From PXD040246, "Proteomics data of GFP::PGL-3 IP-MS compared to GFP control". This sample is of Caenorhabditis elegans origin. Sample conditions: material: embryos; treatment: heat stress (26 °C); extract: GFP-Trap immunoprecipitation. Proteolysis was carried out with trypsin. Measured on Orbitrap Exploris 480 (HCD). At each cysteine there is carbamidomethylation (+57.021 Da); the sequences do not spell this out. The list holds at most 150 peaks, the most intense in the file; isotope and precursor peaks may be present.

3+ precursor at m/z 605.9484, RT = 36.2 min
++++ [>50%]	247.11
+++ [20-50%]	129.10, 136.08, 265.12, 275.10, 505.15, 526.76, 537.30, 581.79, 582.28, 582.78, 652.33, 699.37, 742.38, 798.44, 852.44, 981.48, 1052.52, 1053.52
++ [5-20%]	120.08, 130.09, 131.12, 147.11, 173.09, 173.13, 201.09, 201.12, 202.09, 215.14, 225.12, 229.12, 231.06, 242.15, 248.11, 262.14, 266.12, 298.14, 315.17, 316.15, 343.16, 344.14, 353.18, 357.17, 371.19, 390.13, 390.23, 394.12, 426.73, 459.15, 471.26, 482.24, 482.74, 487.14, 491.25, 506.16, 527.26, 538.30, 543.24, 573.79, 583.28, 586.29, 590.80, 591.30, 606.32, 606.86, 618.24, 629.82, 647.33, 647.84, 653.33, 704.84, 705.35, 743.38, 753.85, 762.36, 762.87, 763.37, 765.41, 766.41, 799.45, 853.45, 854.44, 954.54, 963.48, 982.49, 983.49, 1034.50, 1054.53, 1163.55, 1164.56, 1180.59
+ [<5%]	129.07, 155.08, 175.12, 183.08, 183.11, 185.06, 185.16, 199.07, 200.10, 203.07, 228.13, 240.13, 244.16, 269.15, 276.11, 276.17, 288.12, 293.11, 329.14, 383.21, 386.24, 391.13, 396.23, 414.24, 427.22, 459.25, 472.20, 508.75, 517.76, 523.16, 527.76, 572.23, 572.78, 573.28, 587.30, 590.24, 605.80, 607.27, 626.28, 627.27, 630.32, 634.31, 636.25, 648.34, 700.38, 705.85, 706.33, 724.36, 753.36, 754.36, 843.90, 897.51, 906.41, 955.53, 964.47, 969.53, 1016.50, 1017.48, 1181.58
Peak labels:
  147.11 y1 +K
  262.14 y2 +D
  390.23 y3 +K
  537.30 y4 +F
  269.15 y4^2
  652.33 y5 +D
  765.41 y6 +L
  383.21 y6^2
  852.44 y7 +S
  426.73 y7^2
  981.48 y8 +E
  491.25 y8^2
  1052.52 y9 +A
  526.76 y9^2
  1180.59 y10 +Q
  590.80 y10^2
  647.33 y11^2 +L
  704.84 y12^2 +D
  762.36 y13^2 +D
  843.90 y14^2 +Y
  293.11 b2 +EY
  523.16 b4 +DD
  636.25 b5 +L
  129.10 y1-H2O
  130.09 y1-NH3
  634.31 y5-H2O
  963.48 y8-H2O
  482.24 y8-H2O^2
  1034.50 y9-H2O
  517.76 y9-H2O^2
  1163.55 y10-NH3
  581.79 y10-H2O^2
  582.28 y10-NH3^2
  753.36 y13-H2O^2
  753.85 y13-NH3^2
  275.10 b2-H2O
  390.13 b3-H2O
  505.15 b4-H2O
  618.24 b5-H2O
  265.12 a2
  173.09 internal-AE-CO
  173.13 internal-SL-CO
  183.08 internal-AE-H2O
  183.11 internal-SL-H2O
  200.10 internal-QA
  201.09 internal-AE
  201.12 internal-SL
  203.07 internal-DD-CO
  229.12 internal-DL
  231.06 internal-DD
  242.15 internal-LQ
  276.17 internal-FK
  288.12 internal-AES
  298.14 internal-SLD-H2O
  316.15 internal-SLD
  344.14 internal-DDL
  357.17 internal-DLQ
  394.12 internal-YDD
  472.20 internal-DDLQ
  120.08 imm(F)
  136.08 imm(Y)
  266.12 a2 M+1
  276.11 b2-H2O M+1
  391.13 b3-H2O M+1
  427.22 y7^2 M+1
  482.74 y8-H2O^2 M+1
  506.16 b4-H2O M+1
  527.26 y9^2 M+1
  527.76 y9^2 M+2
  538.30 y4 M+1
  582.78 y10-NH3^2 M+1
  583.28 y10-NH3^2 M+2
  591.30 y10^2 M+1
  647.84 y11^2 M+1
  648.34 y11^2 M+2
  653.33 y5 M+1
  754.36 y13-NH3^2 M+1
  762.87 y13^2 M+1
  763.37 y13^2 M+2
  766.41 y6 M+1
  853.45 y7 M+1
  854.44 y7 M+2
  982.49 y8 M+1
  983.49 y8 M+2
  1053.52 y9 M+1
  1054.53 y9 M+2
  1164.56 y10-NH3 M+1
Shortlist: {"EYDDLQAESLDFKDK": "firm, 99%"}
Modified residues: none | Chemical formula: C79H118N18O31 | Calculated monoisotopic mass: 1814.8210 Da | Precursor mass error: +1.3 ppm | Matched intensity: 68% | Backbone bonds with an ion: 14 of 14 | Protein: GrpE protein homolog, mitochondrial (C34C12.8, Q18421) | Species: Caenorhabditis elegans | Residues the ladder does not order: none